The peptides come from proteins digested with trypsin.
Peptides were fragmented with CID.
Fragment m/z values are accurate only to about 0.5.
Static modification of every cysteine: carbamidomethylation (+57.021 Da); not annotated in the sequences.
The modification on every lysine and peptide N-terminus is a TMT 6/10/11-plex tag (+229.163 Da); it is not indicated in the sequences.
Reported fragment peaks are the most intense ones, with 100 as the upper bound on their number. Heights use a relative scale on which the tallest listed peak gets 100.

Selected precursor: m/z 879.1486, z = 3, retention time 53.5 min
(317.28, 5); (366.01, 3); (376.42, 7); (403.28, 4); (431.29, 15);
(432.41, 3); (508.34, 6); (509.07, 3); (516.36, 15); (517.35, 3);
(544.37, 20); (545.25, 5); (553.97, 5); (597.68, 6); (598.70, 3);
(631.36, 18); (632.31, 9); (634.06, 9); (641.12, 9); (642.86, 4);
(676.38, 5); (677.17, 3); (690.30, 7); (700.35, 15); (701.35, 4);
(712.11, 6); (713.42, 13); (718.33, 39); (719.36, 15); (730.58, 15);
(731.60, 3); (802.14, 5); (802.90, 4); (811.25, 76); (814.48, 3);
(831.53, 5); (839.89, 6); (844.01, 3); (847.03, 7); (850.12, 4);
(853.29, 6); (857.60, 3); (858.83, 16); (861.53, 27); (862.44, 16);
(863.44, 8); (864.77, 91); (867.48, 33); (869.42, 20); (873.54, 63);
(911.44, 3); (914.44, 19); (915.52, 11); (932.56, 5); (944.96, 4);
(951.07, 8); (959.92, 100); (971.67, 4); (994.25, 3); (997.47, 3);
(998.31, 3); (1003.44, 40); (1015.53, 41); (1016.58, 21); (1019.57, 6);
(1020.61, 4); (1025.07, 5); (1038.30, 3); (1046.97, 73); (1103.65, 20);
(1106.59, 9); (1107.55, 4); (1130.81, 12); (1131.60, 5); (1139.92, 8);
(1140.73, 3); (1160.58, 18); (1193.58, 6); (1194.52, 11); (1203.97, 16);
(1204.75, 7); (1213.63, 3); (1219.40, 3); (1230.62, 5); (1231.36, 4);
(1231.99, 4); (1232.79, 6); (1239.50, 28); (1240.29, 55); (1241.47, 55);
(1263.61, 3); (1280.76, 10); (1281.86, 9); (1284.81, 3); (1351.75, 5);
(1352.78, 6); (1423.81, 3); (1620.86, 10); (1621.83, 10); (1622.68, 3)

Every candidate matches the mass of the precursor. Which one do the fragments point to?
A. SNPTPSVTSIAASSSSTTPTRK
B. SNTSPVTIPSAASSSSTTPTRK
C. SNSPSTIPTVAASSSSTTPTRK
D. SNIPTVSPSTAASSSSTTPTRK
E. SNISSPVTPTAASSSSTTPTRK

Candidate E. Matching b and y ions: 23 for A, 22 for B, 22 for C, 24 for D and 33 for E.

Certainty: 0.99
Fragment assignments: 730.58 y4 | 831.53 y5 | 932.56 y6 | 1019.57 y7 | 1106.59 y8 | 1193.58 y9 | 1280.76 y10 | 641.12 y10^2 | 1351.75 y11 | 676.38 y11^2 | 712.11 y12^2 | 1620.86 y14 | 811.25 y14^2 | 861.53 y15^2 | 959.92 y17^2 | 1003.44 y18^2 | 1046.97 y19^2 | 1160.58 y21^2 | 431.29 b2 | 544.37 b3 | 631.36 b4 | 718.33 b5 | 914.44 b7 | 1015.53 b8 | 1213.63 b10 | 1284.81 b11 | 642.86 b11^2 | 1130.81 b21^2 | 814.48 y5-NH3 | 1263.61 y10-NH3 | 700.35 b5-H2O | 403.28 a2 | 516.36 a3 | 634.06 b11-H2O^2 or y17-H2O^3 | 432.41 b2 iso1 | 545.25 b3 iso1 | 632.31 b4 iso1 | 719.36 b5 iso1 | 731.60 y4 iso1 | 1016.58 b8 iso1 | 1020.61 y7 iso1 | 1107.55 y8 iso1 | 1281.86 y10 iso1 | 1621.83 y14 iso1